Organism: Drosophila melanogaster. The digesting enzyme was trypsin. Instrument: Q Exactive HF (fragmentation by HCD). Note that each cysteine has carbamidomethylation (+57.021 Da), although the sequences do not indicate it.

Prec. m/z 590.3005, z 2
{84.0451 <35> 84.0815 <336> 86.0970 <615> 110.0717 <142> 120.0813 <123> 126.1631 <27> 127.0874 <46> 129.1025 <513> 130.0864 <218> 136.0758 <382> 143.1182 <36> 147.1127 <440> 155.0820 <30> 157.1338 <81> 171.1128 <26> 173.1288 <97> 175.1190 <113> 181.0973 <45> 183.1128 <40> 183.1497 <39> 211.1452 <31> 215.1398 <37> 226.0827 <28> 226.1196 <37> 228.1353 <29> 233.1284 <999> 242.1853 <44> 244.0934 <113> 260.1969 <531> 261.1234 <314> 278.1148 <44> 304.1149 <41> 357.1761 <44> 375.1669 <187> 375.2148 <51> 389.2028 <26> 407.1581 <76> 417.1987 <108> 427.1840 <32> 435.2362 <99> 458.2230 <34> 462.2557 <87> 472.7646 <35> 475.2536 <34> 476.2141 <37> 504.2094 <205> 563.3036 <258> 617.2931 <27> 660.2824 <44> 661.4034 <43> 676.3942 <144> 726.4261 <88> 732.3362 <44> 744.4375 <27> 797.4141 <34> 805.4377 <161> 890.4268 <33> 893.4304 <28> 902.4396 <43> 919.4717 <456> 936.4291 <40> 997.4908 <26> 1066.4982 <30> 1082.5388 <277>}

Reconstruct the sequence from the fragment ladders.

A neutral mass of 1178.586 Da follows from the precursor at m/z 590.3005 with charge 2+.

y series, C-terminal residue first, counted from water plus a proton (19.018):
y1 147.1127: +128.0949 = K
y2 260.1969: +113.0842 = L/I
y4 462.2557: +202.0588 = possibly A + M, or D + S (order not shown)
y5 563.3036: +101.0479 = T
y6 676.3942: +113.0906 = L/I
y7 805.4377: +129.0435 = E
y8 919.4717: +114.0340 = N
y9 1082.5388: +163.0671 = Y
End of the y ladder to MH+: 97.05 = P

b ladder, read from the N-terminal end, beginning with a proton (1.007):
b2 261.1234: +260.1161 = possibly L/I + M(+15.99), or P + Y (order not shown)
b3 375.1669: +114.0435 = N
b4 504.2094: +129.0425 = E
b5 617.2931: +113.0837 = L/I

Combined: PYNELT{202.0588}LK. These steps give only the mass of each gap. I and L are not distinguished.

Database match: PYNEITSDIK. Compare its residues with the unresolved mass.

SD accounts for the 202.0588 gap (calc. 202.059).
The whole peptide comes to 1178.582 Da, against 1178.586 measured.

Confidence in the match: almost certain
Peak annotations: 147.1127 is y1, 260.1969 is y2, 462.2557 is y4, 563.3036 is y5, 676.3942 is y6, 805.4377 is y7, 919.4717 is y8, 1082.5388 is y9, 261.1234 is b2, 375.1669 is b3, 504.2094 is b4, 617.2931 is b5, 129.1025 is y1-18, 130.0864 is y1-17, 242.1853 is y2-18, 902.4396 is y8-17, 233.1284 is a2, 476.2141 is a4, 215.1398 is IT internal, 226.0827 is NE-18 internal, 244.0934 is NE internal, 278.1148 is YN internal, 304.1149 is TSD internal, 357.1761 is NEI internal, 407.1581 is YNE internal, 417.1987 is ITSD internal, 458.2230 is NEIT internal, 84.0451 is imm. E-18, 84.0815 is imm. K-17, 86.0970 is imm. L/I, 136.0758 is imm. Y